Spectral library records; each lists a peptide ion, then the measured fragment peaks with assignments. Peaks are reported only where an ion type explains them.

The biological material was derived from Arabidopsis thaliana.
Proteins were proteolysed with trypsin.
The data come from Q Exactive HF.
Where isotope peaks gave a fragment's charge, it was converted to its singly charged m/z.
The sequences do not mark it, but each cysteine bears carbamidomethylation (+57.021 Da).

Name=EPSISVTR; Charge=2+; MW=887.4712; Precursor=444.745
MZ	Rel. Int.	Ion
70.066	11	imm P
72.081	4	imm V
74.061	5	imm T
84.045	2	imm E-H2O
86.097	28	imm L/I
102.055	2	a1
173.128	48	internal SI-CO
175.119	9	y1
185.092	1	internal PS
199.108	5	a2
201.123	8	internal SI
209.092	28	b2-H2O
259.140	4	y2-NH3
276.166	16	y2
296.124	7	b3-H2O
375.235	16	y3
409.208	2	b4-H2O
462.267	100	y4
496.239	2	b5-H2O
575.350	9	y5
644.371	4	y6-H2O
662.382	25	y6
759.433	8	y7
$$$$
P(correct): 99%

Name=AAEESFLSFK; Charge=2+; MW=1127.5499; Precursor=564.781
MZ	Rel. Int.	Ion
84.045	10	imm E-H2O
84.081	8	imm K-NH3
86.097	46	imm L/I
102.055	26	imm E
115.087	81	a2
120.081	24	imm F
129.102	20	y1-H2O
130.086	7	y1-NH3
143.081	100	b2
147.112	20	y1
173.092	15	internal AE-CO
201.087	22	internal AE
201.122	6	internal LS
207.112	6	internal SF-CO
231.097	7	internal EE-CO
235.107	6	internal SF
241.082	12	internal EE-H2O
259.091	10	internal EE
272.124	17	b3
294.182	17	y2
364.701	3	y6^2
381.213	60	y3
494.297	32	y4
641.366	20	y5
728.397	60	y6
839.422	9	y7-H2O
857.442	58	y7
968.478	11	y8-H2O
986.482	58	y8
1057.519	3	y9
$$$$
P(correct): 99%

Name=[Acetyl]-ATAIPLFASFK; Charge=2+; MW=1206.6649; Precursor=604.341
MZ	Rel. Int.	Ion
86.097	15	imm L/I
120.081	3	imm F
129.102	2	y1-H2O
147.112	2	y1
173.092	3	internal TA
183.149	4	internal IP-CO
197.092	22	b2-H2O
211.144	6	internal IP
215.103	19	b2
258.145	6	a3
268.129	60	b3-H2O
286.140	79	b3
358.211	5	internal PLF
381.212	8	y3
399.222	5	b4
429.250	5	internal PLFA
452.251	6	y4
516.279	5	internal PLFAS
599.318	9	y5
712.395	2	y6
791.443	3	y7-H2O
809.455	100	y7
922.542	9	y8
993.570	3	y9
$$$$
P(correct): 99%

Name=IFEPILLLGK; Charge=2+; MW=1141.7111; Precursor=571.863
MZ	Rel. Int.	Ion
84.045	3	imm E-H2O
84.081	3	imm K-NH3
86.097	85	imm L/I
102.055	6	imm E
120.081	44	imm F
129.102	6	y1-H2O
130.087	2	y1-NH3
147.113	3	y1
183.149	7	internal PI-CO
199.180	2	internal IL-CO
204.134	10	y2
211.144	5	internal PI
227.175	4	internal IL
233.165	100	a2
249.123	7	internal FE-CO
261.160	64	b2
277.118	13	internal FE
317.218	15	y3
324.228	13	internal PIL
390.202	7	b3
430.302	14	y4
437.312	17	internal PILL
453.271	3	internal EPIL
543.386	15	y5
550.396	7	internal PILLL
600.338	2	b5
656.468	4	y6
713.422	3	b6
753.523	90	y7
826.505	2	b7
864.556	10	y8-H2O
882.565	34	y8
1029.631	19	y9
$$$$
P(correct): 99%

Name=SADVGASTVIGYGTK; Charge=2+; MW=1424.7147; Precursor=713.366
MZ	Rel. Int.	Ion
129.103	9	y1-H2O
131.082	14	a2
136.076	8	imm Y
147.113	4	y1
157.097	3	internal VG
159.077	22	b2
187.108	26	internal DV-CO
201.123	3	internal TV
215.103	6	internal DV
216.098	2	internal GAS
228.133	3	internal VGA
248.160	2	y2
272.123	6	internal DVG
274.103	100	b3
315.167	3	internal VGAS
343.161	3	internal ADVG
345.177	20	a4
373.171	8	b4
412.181	7	b5-H2O
430.194	7	b5
468.245	7	y4
483.222	4	b6-H2O
501.232	5	b6
525.268	27	y5
638.353	22	y6
737.421	10	y7
838.469	12	y8
925.500	38	y9
996.536	21	y10
1035.551	5	y11-H2O
1053.557	92	y11
1152.627	12	y12
1267.645	7	y13
1425.714	54	precursor
$$$$
P(correct): 99%

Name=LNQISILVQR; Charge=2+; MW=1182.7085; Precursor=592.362
MZ	Rel. Int.	Ion
84.045	7	imm Q-NH3
86.097	45	imm L/I
87.056	3	imm N
101.071	21	imm Q
173.128	7	internal IS-CO
175.119	13	y1
183.113	8	internal IS-H2O
185.165	8	internal LV-CO
200.139	6	a2
201.123	5	internal IS
211.108	8	b2-NH3
213.159	4	internal LV
214.155	7	internal QI-CO
228.134	25	b2
242.149	5	internal QI
243.109	13	internal NQ
286.151	3	y2-NH3
303.178	9	y2
328.197	3	a3
339.166	9	b3-NH3
356.193	41	b3
402.246	13	y3
452.254	4	b4-NH3
469.276	3	b4
515.330	24	y4
628.414	15	y5
715.446	100	y6
828.531	46	y7
938.580	17	y8-H2O
939.566	5	y8-NH3
956.591	25	y8
$$$$
P(correct): 99%